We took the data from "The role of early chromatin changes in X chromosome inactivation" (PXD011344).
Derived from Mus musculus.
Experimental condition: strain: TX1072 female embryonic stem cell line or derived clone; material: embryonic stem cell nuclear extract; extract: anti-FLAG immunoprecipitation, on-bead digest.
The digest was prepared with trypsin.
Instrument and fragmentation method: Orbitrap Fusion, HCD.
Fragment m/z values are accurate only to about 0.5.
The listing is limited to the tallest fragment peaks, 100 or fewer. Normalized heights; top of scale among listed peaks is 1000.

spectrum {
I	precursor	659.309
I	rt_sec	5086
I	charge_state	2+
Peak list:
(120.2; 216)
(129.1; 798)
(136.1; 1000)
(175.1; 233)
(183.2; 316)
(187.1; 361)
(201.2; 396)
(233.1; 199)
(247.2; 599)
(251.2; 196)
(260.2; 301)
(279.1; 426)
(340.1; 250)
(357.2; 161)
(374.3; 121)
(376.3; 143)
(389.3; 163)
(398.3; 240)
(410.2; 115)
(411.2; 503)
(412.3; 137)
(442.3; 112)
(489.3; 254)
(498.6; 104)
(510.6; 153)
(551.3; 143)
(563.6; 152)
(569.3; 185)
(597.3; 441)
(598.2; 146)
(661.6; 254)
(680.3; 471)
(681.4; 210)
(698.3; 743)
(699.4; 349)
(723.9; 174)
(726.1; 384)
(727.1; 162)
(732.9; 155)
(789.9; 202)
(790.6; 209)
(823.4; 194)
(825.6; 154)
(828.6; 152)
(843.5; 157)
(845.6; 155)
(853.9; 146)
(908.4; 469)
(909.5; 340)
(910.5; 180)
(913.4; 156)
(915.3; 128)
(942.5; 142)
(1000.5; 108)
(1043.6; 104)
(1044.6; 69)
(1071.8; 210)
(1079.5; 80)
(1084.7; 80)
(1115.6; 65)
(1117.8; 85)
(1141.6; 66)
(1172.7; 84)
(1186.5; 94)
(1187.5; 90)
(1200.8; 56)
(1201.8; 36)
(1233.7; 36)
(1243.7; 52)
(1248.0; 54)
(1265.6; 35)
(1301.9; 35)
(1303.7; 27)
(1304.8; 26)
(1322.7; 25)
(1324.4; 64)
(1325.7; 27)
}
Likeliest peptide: DSHAWTPLYDL (confidence 99%)
Calculated monoisotopic mass: 1316.6037 Da | Intensity explained: 42% | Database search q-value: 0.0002 | Protein: Death-associated protein kinase 1 (Dapk1, Q80YE7) | Location: 1432-1442 | Neutral mass: 1316.603 Da | Order not shown by the fragments: D1-S2
Assignments: 247.2 (y2 +DL); 410.2 (y3 +Y); 1115.6 (y9); 340.1 (b3 +DSH); 411.2 (b4 +A); 597.3 (b5 +W); 698.3 (b6 +T); 398.3 (b7^2 +P); 908.4 (b8 +L); 1186.5 (b10 +YD); 680.3 (b6-H2O); 175.1 (a2); 569.3 (a5); 136.1 (immonium Y); 412.3 (b4 M+1); 598.2 (b5 M+1); 681.4 (b6-H2O M+1); 699.4 (b6 M+1); 909.5 (b8 M+1)